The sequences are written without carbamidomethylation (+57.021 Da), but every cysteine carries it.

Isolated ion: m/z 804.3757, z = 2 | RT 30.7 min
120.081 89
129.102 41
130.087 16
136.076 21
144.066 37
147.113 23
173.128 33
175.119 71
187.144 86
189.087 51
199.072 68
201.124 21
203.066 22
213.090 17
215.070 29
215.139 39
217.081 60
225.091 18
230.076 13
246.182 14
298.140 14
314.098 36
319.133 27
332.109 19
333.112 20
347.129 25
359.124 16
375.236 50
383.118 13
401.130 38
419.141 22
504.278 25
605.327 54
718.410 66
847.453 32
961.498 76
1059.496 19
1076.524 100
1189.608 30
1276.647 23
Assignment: DTDSLDNELTESLR, probability 99%
Modifications: none
Chemical formula: C64H106N18O30
Error: +2.9 ppm
Bonds covered: 11 of 13
Protein: Oligomycin resistance ATP-dependent permease YOR1 (YOR1, P53049)
Residues: 998-1011
Taxon: Saccharomyces cerevisiae
Observed mass: 1606.737 Da
Ion assignments:
120.081 89 unknown
129.102 41 unknown
130.087 16 unknown
136.076 21 unknown
144.066 37 unknown
147.113 23 unknown
173.128 33 internal SL-CO
175.119 71 y(1)+
187.144 86 internal LT-CO
189.087 51 a(2)+
199.072 68 b(2)-H2O+
201.124 21 internal SL
203.066 22 internal DS
213.090 17 unknown
215.070 29 unknown
215.139 39 internal LT
217.081 60 b(2)+
225.091 18 unknown
230.076 13 internal DN
246.182 14 unknown
298.140 14 unknown
314.098 36 b(3)-H2O+
319.133 27 unknown
332.109 19 b(3)+
333.112 20 unknown
347.129 25 unknown
359.124 16 unknown
375.236 50 y(3)+
383.118 13 unknown
401.130 38 b(4)-H2O+
419.141 22 b(4)+
504.278 25 y(4)+
605.327 54 y(5)+
718.410 66 y(6)+
847.453 32 y(7)+
961.498 76 y(8)+
1059.496 19 y(9)-NH3+
1076.524 100 y(9)+
1189.608 30 y(10)+
1276.647 23 y(11)+

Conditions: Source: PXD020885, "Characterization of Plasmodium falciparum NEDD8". Source organism: Saccharomyces cerevisiae. Experimental condition: strain: BY4741; material: anti-HA immunoprecipitate of cell lysate; genotype: rub1 deletion expressing HA-tagged P. falciparum NEDD8; treatment: anti-HA immunoprecipitation; medium: YPD; extract: in-gel tryptic digest. Enzymatic digestion was performed using trypsin. The peptide ions were fragmented by HCD; the mass spectrometer was Q Exactive HF.